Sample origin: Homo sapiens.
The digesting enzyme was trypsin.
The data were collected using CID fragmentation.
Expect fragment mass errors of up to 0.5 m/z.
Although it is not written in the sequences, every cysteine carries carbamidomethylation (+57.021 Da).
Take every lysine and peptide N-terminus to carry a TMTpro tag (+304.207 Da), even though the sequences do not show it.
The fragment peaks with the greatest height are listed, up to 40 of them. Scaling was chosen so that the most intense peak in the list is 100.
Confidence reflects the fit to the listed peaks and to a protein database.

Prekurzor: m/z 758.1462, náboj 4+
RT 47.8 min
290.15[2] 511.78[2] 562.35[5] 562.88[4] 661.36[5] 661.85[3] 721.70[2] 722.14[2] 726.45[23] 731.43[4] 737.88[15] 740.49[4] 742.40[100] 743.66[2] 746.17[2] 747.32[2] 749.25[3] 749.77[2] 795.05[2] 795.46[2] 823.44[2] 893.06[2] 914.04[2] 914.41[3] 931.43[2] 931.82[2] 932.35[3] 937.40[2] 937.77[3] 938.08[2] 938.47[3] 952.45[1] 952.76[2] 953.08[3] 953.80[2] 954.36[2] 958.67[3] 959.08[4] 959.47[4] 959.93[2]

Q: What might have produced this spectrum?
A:
  KLTATPTPLGGM(ox)TGFHM(ox)QTEDR (very strong)

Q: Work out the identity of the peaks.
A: 795.46 y(6); 932.35 y(7); 737.88 b(1)